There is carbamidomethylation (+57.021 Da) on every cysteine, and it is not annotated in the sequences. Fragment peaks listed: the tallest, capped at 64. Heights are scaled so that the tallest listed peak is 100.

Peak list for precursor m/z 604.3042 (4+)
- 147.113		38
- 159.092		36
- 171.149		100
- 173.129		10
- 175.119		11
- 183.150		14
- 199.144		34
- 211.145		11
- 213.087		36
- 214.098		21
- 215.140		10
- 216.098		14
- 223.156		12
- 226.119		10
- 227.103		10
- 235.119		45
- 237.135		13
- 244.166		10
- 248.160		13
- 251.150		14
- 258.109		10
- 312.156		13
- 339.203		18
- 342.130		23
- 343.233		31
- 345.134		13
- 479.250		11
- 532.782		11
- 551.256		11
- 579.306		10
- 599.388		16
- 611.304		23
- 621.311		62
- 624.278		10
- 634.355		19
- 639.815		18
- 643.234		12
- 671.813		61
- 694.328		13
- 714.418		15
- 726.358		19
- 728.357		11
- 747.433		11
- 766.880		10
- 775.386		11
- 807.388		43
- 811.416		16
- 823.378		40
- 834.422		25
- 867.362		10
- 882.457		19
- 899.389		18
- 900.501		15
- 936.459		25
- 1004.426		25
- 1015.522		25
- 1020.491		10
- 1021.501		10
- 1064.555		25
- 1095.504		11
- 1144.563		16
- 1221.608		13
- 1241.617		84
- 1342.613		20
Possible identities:
* GGAEVHIFAPDVPQM(+15.99)HVIDHTK (confidence 90%)
Modified residues: oxidation on M15; Formula: C107H164N30O32S; Calculated mass: 2413.1849 Da; Intensity explained: 11%; Bond coverage: 6 of 21; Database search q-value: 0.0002
Fragment ions:
147.11	y1
248.16	y2
551.26	b6
579.31	y10-CH4SO^2+
611.30	y10^2+
766.88	y13^2+
811.42	b8
882.46	b9
1221.61	y10

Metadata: Material from Rattus norvegicus was analysed. Sample details: strain: Sprague-Dawley; material: liver; treatment: disulfiram; dose: 100 mg/kg body weight; medium: standard diet; time: 12 weeks. Proteolytic enzyme: trypsin. Note that the data were acquired on Q Exactive with HCD fragmentation.